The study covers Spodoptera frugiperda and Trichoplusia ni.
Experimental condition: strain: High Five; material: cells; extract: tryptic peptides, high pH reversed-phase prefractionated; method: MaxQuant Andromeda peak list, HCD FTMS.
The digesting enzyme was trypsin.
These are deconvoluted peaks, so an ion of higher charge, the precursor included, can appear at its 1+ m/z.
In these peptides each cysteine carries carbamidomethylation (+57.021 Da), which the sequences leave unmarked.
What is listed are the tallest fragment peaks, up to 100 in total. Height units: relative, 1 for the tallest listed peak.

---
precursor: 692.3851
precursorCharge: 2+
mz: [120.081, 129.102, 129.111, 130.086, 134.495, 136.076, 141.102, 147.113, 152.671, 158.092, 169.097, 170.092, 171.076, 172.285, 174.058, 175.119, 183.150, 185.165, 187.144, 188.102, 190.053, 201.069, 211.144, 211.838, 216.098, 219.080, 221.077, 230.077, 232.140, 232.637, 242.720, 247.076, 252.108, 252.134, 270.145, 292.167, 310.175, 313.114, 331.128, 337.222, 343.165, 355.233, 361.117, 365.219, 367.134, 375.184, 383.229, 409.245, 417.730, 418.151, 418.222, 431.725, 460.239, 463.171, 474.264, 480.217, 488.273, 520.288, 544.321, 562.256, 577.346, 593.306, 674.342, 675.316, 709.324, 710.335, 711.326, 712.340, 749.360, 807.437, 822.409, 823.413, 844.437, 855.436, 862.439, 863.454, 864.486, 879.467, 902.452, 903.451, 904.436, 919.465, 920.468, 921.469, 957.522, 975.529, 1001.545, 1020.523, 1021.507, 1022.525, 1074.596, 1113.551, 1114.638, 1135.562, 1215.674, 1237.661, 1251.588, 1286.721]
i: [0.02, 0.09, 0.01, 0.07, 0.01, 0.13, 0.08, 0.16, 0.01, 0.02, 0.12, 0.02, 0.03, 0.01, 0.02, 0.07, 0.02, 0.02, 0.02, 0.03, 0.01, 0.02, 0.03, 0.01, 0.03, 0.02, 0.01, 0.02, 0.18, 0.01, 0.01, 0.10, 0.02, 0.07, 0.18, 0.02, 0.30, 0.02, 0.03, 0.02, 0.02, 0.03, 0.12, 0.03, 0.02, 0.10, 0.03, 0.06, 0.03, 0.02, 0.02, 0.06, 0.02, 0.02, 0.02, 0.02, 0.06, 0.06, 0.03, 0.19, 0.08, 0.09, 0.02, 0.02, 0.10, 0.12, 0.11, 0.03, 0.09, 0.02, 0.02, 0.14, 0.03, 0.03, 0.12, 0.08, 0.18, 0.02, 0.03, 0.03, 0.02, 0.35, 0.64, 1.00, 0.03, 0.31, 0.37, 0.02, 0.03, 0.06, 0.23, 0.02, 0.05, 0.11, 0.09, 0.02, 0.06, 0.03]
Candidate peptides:
  PATIHNDLLVYK (prob. 99%)
Modified residues: none
Protein: RNA 3'-terminal phosphate cyclase-like protein (LOC113501719, A0A7E5WDC7)
Residues: 2-13
Measured neutral mass: 1382.756 Da
Residues the ladder does not order: N6-D7
Explained peaks: 1001.545 is y8, 975.529 is b9, 310.175 is y2, 1074.596 is b10, 864.486 is y7, 270.145 is b3, 147.113 is y1, 136.076 is Y immonium, 862.439 is b8, 169.097 is b2, 375.184 is b7++, 1215.674 is y10, 129.102 is y1-H2O, 749.360 is b7, 141.102 is a2, 130.086 is y1-NH3, 252.134 is b3-H2O, 409.245 is y3, 431.725 is b8++, 520.288 is b5, 488.273 is b9++, 1114.638 is y9, 355.233 is a4, 365.219 is b4-H2O, 844.437 is b8-H2O, 1286.721 is y11, 383.229 is b4, 957.522 is b9-H2O, 367.134 is internal-HND, 292.167 is y2-H2O, 1237.661 is b11